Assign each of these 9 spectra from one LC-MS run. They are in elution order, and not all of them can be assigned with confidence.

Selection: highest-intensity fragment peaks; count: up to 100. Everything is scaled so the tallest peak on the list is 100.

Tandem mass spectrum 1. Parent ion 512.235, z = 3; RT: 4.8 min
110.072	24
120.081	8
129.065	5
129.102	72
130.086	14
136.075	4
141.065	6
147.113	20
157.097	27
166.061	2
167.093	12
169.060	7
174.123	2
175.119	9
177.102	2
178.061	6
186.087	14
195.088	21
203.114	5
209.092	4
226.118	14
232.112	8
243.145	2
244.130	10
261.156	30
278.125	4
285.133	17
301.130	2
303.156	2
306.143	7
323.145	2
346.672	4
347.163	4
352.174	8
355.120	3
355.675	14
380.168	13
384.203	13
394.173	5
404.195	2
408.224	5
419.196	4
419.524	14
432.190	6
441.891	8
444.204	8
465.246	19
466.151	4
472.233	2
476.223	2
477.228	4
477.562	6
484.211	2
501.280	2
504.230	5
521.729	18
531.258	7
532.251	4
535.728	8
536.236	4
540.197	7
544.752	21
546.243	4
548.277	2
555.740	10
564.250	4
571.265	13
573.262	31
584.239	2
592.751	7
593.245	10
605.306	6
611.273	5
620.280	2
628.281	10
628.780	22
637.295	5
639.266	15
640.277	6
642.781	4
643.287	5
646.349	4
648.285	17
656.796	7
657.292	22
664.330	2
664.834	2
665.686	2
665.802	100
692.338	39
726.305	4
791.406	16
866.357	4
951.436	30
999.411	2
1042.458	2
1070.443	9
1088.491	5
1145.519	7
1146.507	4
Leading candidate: VGQGHC[Carbamidomethyl]VSGM[Carbamidomethyl]GFNK [low, 45%]; or VGQGH[Carbamidomethyl]C[Carbamidomethyl]VSGMGFNK [very low, 20%]; or [Carbamidomethyl]-VGQGHC[Carbamidomethyl]VSGMGFNK [very low, 10%]; or something else [very low, 25%]
Neutral mass: 1533.683 Da
Fragment ions for the leading candidate:
| m/z | ion |
|---|---|
| 129.102 | a2+ |
| 261.156 | y2+ |
| 157.097 | b2+ |
| 110.072 | imm(H) |
| 147.113 | y1+ |
| 465.246 | y4+ |
| 639.266 | b6+ |
| 130.086 | y1-NH3+ |
| 380.168 | int(GQGH) |
| 244.130 | y2-NH3+ |
| 1070.443 | b10+ |
| 535.728 | b10++ |
| 120.081 | imm(F) |
| 432.190 | int(VSGM[Carbamidomethyl]) |
| 611.273 | a6+ |
| 408.224 | y3+ |
| 355.120 | int(GHC[Carbamidomethyl]) |
| 243.145 | y2-H2O+ |
| 1042.458 | a10+ |
| 323.145 | int(QGH) |

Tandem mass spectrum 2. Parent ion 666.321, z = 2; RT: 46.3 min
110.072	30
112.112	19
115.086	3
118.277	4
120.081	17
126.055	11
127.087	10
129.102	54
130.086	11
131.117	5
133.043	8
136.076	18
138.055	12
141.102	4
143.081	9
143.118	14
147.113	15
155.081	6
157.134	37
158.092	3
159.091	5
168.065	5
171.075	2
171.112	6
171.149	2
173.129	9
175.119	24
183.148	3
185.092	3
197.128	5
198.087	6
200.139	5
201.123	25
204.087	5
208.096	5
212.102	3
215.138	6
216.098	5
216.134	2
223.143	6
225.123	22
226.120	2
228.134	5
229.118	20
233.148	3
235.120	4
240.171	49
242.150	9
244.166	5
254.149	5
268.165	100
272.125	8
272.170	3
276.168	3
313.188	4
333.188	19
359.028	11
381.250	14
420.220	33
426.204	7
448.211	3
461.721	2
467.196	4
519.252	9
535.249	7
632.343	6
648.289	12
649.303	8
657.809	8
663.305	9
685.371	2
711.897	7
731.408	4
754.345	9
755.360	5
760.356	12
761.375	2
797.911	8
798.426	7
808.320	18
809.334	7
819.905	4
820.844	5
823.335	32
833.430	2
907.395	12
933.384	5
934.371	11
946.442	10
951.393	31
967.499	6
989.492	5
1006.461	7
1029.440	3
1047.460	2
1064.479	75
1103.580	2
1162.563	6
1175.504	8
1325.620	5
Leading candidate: [Delta:H(2)C(2)]-IQLQC[Carbamidomethyl]QDGSTR [high, 85%]; or something else [very low, 15%]
Monoisotopic mass: 1330.6299 Da
Neutral mass: 1330.627 Da
Order taken from the database: I1-Q2, G8-S9
Fragment ions:
| m/z | ion |
|---|---|
| 268.165 | b2+ |
| 1064.479 | y9+ |
| 240.171 | a2+ |
| 420.220 | y4+ |
| 823.335 | y7+ |
| 951.393 | y8+ |
| 175.119 | y1+ |
| 112.112 | a1+ |
| 381.250 | b3+ |
| 934.371 | y8-NH3+ |
| 663.305 | y6+ |
| 1175.504 | y10-NH3+ |
| 657.809 | precursor-NH3++ |
| 133.043 | imm(C(cam)) |
| 535.249 | y5+ |
| 933.384 | y8-H2O+ |
| 467.196 | y8-H2O++ |
| 158.092 | y1-NH3+ |
| 276.168 | y2+ |
| 1047.460 | y9-NH3+ |

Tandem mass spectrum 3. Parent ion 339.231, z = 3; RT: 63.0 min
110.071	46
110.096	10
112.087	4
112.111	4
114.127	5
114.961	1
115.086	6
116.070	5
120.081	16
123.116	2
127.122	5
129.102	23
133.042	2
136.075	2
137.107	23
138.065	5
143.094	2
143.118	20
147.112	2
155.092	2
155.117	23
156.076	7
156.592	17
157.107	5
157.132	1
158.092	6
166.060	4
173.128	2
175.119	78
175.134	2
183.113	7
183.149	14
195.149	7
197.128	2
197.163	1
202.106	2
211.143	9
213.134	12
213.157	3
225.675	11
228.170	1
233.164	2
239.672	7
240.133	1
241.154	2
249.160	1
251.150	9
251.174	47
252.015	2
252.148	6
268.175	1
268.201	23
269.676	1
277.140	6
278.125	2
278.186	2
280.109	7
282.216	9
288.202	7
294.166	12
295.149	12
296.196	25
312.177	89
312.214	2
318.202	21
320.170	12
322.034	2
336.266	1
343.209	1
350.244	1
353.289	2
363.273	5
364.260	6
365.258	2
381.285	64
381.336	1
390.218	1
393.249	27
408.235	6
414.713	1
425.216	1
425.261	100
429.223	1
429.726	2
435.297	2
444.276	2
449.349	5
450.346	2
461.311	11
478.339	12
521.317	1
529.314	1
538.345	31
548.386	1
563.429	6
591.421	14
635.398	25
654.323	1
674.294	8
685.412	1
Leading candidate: [Delta:H(2)C(2)]-LKIPLIHR [high, 85%]; or something else [very low, 15%]
Monoisotopic mass: 1014.6702 Da
Neutral mass: 1014.671 Da
Order taken from the database: L1-K2
Fragment ions:
| m/z | ion |
|---|---|
| 425.261 | y3+ |
| 312.177 | y2+ |
| 175.119 | y1+ |
| 381.285 | b3+ |
| 251.174 | b2-NH3+ |
| 110.071 | imm(H) |
| 538.345 | y4+ |
| 635.398 | y5+ |
| 268.201 | b2+ |
| 318.202 | y5++ |
| 156.592 | y2++ |
| 183.149 | int(IP-CO) |
| 591.421 | b5+ |
| 478.339 | b4+ |
| 294.166 | y2-H2O+ |
| 213.134 | y3++ |
| 295.149 | y2-NH3+ |
| 461.311 | b4-NH3+ |
| 251.150 | int(IH) |
| 211.143 | int(IP) |
| 239.672 | b4++ |
| 158.092 | y1-NH3+ |
| 563.429 | a5+ |
| 408.235 | y3-NH3+ |
| 364.260 | b3-NH3+ |
| 157.107 | y1-H2O+ |
| 363.273 | b3-H2O+ |
| 112.111 | a1+ |
| 112.087 | imm(R-NH3) |
| 450.346 | a4+ |
| 353.289 | a3+ |
| 269.676 | y4++ |
| 521.317 | y4-NH3+ |

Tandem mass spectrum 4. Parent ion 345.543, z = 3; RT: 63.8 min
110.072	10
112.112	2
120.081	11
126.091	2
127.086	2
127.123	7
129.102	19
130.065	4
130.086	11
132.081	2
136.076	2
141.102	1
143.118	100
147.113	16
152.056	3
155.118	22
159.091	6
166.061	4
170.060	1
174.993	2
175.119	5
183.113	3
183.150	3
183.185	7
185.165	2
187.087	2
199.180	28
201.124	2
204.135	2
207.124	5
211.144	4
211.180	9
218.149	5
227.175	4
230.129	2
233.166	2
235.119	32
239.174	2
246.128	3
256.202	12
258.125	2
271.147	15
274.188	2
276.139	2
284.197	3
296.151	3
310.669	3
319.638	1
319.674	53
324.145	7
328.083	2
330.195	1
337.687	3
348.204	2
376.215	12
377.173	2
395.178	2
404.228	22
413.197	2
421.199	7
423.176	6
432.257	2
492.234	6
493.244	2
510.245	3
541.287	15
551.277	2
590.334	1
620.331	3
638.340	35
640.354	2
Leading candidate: [Carbamidomethyl]-LLLPHWAK [moderate, 75%]; or something else [very low, 25%]
Neutral mass: 1033.607 Da
Fragment ions:
| m/z | ion |
|---|---|
| 143.118 | a1+ |
| 319.674 | y5++ |
| 638.340 | y5+ |
| 235.119 | int(PH) |
| 199.180 | int(LL-CO) |
| 404.228 | y3+ |
| 129.102 | y1-H2O+ |
| 147.113 | y1+ |
| 541.287 | y4+ |
| 271.147 | y4++ |
| 256.202 | a2+ |
| 376.215 | y6++ |
| 130.086 | y1-NH3+ |
| 110.072 | imm(H) |
| 324.145 | int(HW) |
| 421.199 | int(PHW) |
| 159.091 | imm(W) |
| 492.234 | int(PHWA) |
| 207.124 | int(PH-CO) |
| 218.149 | y2+ |
| 227.175 | int(LL) |
| 211.144 | int(LP) |
| 284.197 | b2+ |
| 296.151 | int(HW-CO) |
| 183.150 | int(LP-CO) |
| 348.204 | int(LPH) |
| 230.129 | int(WA-CO) |
| 201.124 | y2-NH3+ |
| 258.125 | int(WA) |

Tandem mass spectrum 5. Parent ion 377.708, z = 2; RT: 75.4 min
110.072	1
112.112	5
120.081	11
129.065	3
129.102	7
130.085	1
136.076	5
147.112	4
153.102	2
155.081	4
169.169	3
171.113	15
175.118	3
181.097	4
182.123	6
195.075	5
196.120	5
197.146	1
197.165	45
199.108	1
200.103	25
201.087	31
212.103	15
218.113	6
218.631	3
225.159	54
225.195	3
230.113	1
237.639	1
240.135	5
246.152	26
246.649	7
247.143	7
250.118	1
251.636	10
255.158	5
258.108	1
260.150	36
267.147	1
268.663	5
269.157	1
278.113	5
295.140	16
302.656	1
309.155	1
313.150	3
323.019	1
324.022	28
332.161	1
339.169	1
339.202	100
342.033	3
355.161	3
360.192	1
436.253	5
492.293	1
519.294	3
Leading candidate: [Delta:H(2)C(2)]-VVNPTQA [high, 90%]
Monoisotopic mass: 753.4021 Da
Neutral mass: 753.401 Da
Order taken from the database: V1-V2, Q6-A7
Fragment ions:
| m/z | ion |
|---|---|
| 339.202 | b3+ |
| 225.159 | b2+ |
| 197.165 | a2+ |
| 201.087 | y2-NH3+ |
| 200.103 | y2-H2O+ |
| 295.140 | int(NPT-H2O) |
| 171.113 | int(PT-CO) |
| 212.103 | int(NP) |
| 218.113 | y2+ |
| 436.253 | b4+ |
| 181.097 | int(PT-H2O) |
| 313.150 | int(NPT) |
| 519.294 | b5-H2O+ |
| 199.108 | int(PT) |
| 230.113 | int(TQ) |

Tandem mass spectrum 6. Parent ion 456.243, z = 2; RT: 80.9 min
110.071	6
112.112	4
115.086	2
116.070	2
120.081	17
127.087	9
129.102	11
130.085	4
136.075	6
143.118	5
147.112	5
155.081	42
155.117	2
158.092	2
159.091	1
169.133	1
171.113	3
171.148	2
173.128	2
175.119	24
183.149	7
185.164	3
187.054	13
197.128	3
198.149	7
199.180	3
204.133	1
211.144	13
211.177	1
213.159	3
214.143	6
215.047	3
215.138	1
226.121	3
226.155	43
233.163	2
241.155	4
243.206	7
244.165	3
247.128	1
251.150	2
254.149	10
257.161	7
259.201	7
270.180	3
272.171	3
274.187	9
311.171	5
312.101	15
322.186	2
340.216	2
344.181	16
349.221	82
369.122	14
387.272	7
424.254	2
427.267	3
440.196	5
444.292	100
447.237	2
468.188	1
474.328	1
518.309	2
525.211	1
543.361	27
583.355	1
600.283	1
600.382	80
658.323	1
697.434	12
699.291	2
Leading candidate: C[Pyro-carbamidomethyl]APGVGLVR [moderate, 75%]; or something else [very low, 25%]
Neutral mass: 910.471 Da
Fragment ions:
| m/z | ion |
|---|---|
| 444.292 | y4+ |
| 349.221 | y7++ |
| 600.382 | y6+ |
| 155.081 | int(PG) |
| 543.361 | y5+ |
| 175.119 | y1+ |
| 312.101 | b3+ |
| 369.122 | b4+ |
| 187.054 | a2+ |
| 697.434 | y7+ |
| 254.149 | int(PGV) |
| 127.087 | int(PG-CO) |
| 274.187 | y2+ |
| 257.161 | y2-NH3+ |
| 387.272 | y3+ |
| 440.196 | a5+ |
| 311.171 | int(PGVG) |
| 143.118 | int(GL-CO) |
| 171.113 | int(GL) |
| 427.267 | y4-NH3+ |
| 215.047 | b2+ |
| 213.159 | int(LV) |
| 185.164 | int(LV-CO) |
| 270.180 | int(VGL) |
| 447.237 | precursor-H2O++ |
| 424.254 | int(PGVGL) |
| 158.092 | y1-NH3+ |
| 525.211 | b6+ |
| 583.355 | y6-NH3+ |
| 468.188 | b5+ |

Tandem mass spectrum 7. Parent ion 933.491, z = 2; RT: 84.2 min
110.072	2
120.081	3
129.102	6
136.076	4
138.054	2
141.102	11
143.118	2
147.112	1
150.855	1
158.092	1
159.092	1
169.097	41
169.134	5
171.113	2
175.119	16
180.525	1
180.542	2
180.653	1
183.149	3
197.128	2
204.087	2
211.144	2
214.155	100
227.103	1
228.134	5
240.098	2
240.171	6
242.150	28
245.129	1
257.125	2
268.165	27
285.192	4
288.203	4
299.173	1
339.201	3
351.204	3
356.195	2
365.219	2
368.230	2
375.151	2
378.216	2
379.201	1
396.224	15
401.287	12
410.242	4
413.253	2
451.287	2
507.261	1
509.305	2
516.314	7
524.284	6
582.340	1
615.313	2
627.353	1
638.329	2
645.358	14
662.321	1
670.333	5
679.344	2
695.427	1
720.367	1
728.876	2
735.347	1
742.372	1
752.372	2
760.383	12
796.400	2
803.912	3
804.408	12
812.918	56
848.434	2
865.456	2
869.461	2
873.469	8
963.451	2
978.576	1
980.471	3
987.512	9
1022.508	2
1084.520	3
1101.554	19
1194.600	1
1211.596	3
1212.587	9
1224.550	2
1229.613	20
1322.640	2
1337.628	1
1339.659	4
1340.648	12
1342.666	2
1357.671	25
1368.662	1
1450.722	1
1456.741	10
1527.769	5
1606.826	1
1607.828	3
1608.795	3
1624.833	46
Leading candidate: [Carbamidomethyl]-ALPAVQQNNLDEDLIR [moderate, 75%]; or something else [very low, 25%]
Neutral mass: 1864.967 Da
Fragment ions:
| m/z | ion |
|---|---|
| 214.155 | a2+ |
| 812.918 | y14++ |
| 1624.833 | y14+ |
| 169.097 | int(PA) |
| 242.150 | b2+ |
| 268.165 | int(PAV) |
| 1357.671 | y11+ |
| 1229.613 | y10+ |
| 1101.554 | y9+ |
| 175.119 | y1+ |
| 396.224 | int(PAVQ) |
| 645.358 | y5+ |
| 401.287 | y3+ |
| 804.408 | y14-NH3++ |
| 1340.648 | y11-NH3+ |
| 760.383 | y6+ |
| 141.102 | int(PA-CO) |
| 1456.741 | y12+ |
| 1212.587 | y10-NH3+ |
| 987.512 | y8+ |
| 873.469 | y7+ |
| 516.314 | y4+ |
| 524.284 | int(PAVQQ) |
| 670.333 | y11-H2O++ |
| 1527.769 | y13+ |
| 228.134 | int(VQ) |
| 288.203 | y2+ |
| 1339.659 | y11-H2O+ |
| 410.242 | b4+ |
| 803.912 | y14-H2O++ |
| 1211.596 | y10-H2O+ |
| 1084.520 | y9-NH3+ |
| 183.149 | int(LP-CO) |
| 339.201 | b3+ |
| 509.305 | b5+ |
| 211.144 | int(LP) |
| 143.118 | int(AV-CO) |
| 679.344 | y11++ |
| 869.461 | y15++ |
| 257.125 | int(QQ) |
| 638.329 | int(PAVQQN) |
| 728.876 | y12++ |
| 356.195 | int(VQQ) |
| 615.313 | y10++ |
| 171.113 | int(AV) |
| 742.372 | y6-H2O+ |
| 1606.826 | y14-H2O+ |
| 720.367 | y12-NH3++ |
| 158.092 | y1-NH3+ |
| 299.173 | int(AVQ) |

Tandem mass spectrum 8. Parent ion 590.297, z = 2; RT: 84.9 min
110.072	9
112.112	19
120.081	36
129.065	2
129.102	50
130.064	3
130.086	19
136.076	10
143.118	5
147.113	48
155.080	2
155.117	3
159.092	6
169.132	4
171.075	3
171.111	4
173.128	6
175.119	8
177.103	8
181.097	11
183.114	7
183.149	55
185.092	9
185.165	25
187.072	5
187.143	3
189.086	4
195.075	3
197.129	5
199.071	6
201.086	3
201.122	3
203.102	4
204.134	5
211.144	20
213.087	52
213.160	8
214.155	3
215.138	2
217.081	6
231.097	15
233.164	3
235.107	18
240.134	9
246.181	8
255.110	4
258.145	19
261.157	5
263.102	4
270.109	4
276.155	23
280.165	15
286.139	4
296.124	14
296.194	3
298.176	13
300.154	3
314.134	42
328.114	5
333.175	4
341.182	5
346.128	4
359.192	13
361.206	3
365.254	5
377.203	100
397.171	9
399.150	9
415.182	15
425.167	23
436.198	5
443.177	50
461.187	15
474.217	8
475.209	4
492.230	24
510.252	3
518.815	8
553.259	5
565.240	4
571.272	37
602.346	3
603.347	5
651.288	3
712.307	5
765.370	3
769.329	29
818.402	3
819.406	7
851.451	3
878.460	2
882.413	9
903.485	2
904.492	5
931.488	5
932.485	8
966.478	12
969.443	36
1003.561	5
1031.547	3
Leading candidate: [Delta:H(2)C(2)]-ALSIGFETC[Carbamidomethyl]R [moderate, 75%]; or something else [very low, 25%]
Neutral mass: 1178.579 Da
Fragment ions:
| m/z | ion |
|---|---|
| 183.149 | a2+ |
| 120.081 | imm(F) |
| 969.443 | y8+ |
| 769.329 | y6+ |
| 211.144 | b2+ |
| 280.165 | b3-H2O+ |
| 298.176 | b3+ |
| 882.413 | y7+ |
| 175.119 | y1+ |
| 436.198 | y3+ |
| 712.307 | y5+ |
| 565.240 | y4+ |

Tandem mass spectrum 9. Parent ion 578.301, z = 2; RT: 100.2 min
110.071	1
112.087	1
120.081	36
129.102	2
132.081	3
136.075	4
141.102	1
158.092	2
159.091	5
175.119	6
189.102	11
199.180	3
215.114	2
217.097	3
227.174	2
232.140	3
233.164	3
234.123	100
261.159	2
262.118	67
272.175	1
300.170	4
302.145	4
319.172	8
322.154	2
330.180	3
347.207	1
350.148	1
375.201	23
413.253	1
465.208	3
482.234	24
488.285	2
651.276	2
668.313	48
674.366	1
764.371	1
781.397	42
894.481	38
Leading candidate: [Carbamidomethyl]-GFLLWYSGR [moderate, 70%]; or something else [very low, 30%]
Neutral mass: 1154.587 Da
Fragment ions:
| m/z | ion |
|---|---|
| 234.123 | a2+ |
| 262.118 | b2+ |
| 668.313 | y5+ |
| 781.397 | y6+ |
| 894.481 | y7+ |
| 120.081 | imm(F) |
| 482.234 | y4+ |
| 375.201 | b3+ |
| 319.172 | y3+ |
| 175.119 | y1+ |
| 159.091 | imm(W) |
| 300.170 | int(LW) |
| 302.145 | y3-NH3+ |
| 136.075 | imm(Y) |
| 232.140 | y2+ |
| 199.180 | int(LL-CO) |
| 233.164 | int(FL-CO) |
| 465.208 | y4-NH3+ |
| 158.092 | y1-NH3+ |
| 322.154 | int(WY-CO) |
| 261.159 | int(FL) |
| 488.285 | b4+ |
| 215.114 | y2-NH3+ |
| 227.174 | int(LL) |
| 413.253 | int(LLW) |
| 272.175 | int(LW-CO) |
| 112.087 | imm(R-NH3) |
| 674.366 | b5+ |
| 350.148 | int(WY) |
| 764.371 | y6-NH3+ |
| 347.207 | a3+ |

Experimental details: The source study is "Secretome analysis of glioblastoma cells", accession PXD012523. The sample was sourced from Homo sapiens. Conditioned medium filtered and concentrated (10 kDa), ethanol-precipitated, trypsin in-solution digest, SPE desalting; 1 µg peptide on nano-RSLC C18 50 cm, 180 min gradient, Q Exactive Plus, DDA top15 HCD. The digesting enzyme was trypsin. Fragmented by HCD.